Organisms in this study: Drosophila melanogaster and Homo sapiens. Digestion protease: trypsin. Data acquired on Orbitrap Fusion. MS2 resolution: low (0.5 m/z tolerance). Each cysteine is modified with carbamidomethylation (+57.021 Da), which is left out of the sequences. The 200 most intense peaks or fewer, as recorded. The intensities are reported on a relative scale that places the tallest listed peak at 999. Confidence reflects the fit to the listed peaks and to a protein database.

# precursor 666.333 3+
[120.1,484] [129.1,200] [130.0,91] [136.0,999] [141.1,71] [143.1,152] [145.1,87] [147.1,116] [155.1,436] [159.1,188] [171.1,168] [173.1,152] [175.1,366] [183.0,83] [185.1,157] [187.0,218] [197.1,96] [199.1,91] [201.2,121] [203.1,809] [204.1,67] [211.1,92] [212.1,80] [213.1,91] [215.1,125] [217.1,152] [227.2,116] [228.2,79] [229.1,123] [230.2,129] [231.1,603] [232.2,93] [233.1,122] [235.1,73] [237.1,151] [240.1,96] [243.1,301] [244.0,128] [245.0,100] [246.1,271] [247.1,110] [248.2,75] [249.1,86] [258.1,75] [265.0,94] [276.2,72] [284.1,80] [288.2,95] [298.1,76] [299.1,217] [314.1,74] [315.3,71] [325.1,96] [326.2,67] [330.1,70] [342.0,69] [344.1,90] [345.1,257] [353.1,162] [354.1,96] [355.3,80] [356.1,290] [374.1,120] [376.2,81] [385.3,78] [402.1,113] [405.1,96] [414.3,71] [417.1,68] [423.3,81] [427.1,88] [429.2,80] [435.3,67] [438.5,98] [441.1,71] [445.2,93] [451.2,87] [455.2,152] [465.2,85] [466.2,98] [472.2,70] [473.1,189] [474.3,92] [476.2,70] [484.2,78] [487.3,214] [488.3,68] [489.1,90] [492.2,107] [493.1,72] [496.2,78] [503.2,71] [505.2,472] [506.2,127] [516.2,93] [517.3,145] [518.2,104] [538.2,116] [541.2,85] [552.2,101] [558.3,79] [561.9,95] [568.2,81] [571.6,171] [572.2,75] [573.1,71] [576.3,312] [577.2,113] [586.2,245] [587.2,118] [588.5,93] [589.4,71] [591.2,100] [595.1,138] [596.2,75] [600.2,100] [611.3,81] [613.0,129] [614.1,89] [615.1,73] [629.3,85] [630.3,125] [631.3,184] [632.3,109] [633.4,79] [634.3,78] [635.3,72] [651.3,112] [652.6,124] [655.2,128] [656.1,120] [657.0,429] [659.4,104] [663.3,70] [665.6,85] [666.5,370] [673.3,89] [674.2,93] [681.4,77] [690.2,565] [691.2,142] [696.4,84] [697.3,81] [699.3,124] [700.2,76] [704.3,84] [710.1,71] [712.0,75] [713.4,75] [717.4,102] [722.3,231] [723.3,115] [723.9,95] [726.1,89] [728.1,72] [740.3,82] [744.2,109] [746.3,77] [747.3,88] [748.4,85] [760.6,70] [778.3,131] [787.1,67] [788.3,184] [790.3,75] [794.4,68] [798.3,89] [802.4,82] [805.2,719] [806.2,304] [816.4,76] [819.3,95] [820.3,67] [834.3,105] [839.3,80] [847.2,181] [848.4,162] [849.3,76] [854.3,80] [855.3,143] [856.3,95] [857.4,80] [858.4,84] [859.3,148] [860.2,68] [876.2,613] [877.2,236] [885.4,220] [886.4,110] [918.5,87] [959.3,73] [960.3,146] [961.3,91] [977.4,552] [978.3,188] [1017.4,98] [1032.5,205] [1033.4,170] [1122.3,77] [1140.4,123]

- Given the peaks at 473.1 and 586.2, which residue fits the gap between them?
  The residue mass of leucine or isoleucine (L/I) is 113.1, which matches the gap of 113.1.

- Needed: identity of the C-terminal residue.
  Arginine [R].

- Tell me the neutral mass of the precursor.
  Evaluating 3 × (m/z − 1.00728) gives 1995.977 Da.

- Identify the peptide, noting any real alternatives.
  VMIELLGTYTADNACVAR, very strong, 99%

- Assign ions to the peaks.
  m/z 136.0: Y immonium
m/z 175.1: y1
m/z 203.1: a2
m/z 229.1: y2-NH3
m/z 231.1: b2
m/z 246.1: y2
m/z 344.1: b3
m/z 345.1: y3
m/z 455.2: b4-H2O
m/z 473.1: b4
m/z 505.2: y4
m/z 506.2: y4 M+1
m/z 568.2: b5-H2O
m/z 576.3: y5
m/z 577.2: y5 M+1
m/z 586.2: b5
m/z 587.2: b5 M+1
m/z 673.3: y6-NH3
m/z 681.4: b6-H2O
m/z 690.2: y6
m/z 691.2: y6 M+1
m/z 699.3: b6
m/z 805.2: y7
m/z 806.2: y7 M+1
m/z 858.4: y8-H2O
m/z 859.3: y8-NH3
m/z 860.2: y8-NH3 M+1
m/z 876.2: y8 or b16^2
m/z 977.4: y9
m/z 978.3: y9 M+1
m/z 1140.4: y10